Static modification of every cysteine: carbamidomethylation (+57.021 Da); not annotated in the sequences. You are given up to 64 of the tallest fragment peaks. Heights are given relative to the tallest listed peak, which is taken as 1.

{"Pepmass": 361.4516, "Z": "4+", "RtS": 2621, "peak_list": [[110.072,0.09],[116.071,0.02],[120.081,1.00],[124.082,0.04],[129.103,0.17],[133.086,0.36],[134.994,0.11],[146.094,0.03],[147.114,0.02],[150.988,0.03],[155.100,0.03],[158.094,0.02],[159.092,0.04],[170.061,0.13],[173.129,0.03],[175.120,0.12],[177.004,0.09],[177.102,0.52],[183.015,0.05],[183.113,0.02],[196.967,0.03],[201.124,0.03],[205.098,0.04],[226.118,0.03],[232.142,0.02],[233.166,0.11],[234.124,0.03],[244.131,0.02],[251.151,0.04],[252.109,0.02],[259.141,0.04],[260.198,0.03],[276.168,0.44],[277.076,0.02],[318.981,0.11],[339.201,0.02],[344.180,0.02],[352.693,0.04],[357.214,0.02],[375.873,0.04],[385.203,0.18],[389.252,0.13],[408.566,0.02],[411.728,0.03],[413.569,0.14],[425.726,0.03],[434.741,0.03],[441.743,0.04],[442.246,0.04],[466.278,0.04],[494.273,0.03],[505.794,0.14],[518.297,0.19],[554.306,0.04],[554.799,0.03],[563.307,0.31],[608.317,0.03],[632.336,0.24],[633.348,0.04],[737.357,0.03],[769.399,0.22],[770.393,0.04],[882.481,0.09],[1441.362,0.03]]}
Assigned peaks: 120.08: immonium F; 177.10: a2; 276.17: y2; 563.31: y9^2; 632.34: y5; 769.40: y6; 518.30: y4; 385.20: y6^2; 505.79: y8^2; 413.57: y10^3; 389.25: y3; 175.12: y1; 110.07: immonium H; 882.48: y7; 251.15: internal LH; 375.87: y9^3; 554.31: y9-H2O^2; 259.14: y2-NH3; 441.74: y7^2; 205.10: b2; 554.80: y9-NH3^2; 494.27: internal DKLH; 357.21: internal LDK; 252.11: internal HN; 158.09: y1-NH3; 244.13: internal DK; 344.18: internal EIT
Suggested sequence: GFLDKLHNEITR, 0.99
Modified residues: none; Calculated mass: 1441.7678 Da; Share of listed intensity explained: 68%; Bonds covered: 10 of 11; Source protein: Intraflagellar transport protein 57 homolog (IFT57, Q9NWB7); Precursor neutral mass: 1441.777 Da

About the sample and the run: Species: Homo sapiens. Digest: trypsin. Fragmentation was carried out by HCD.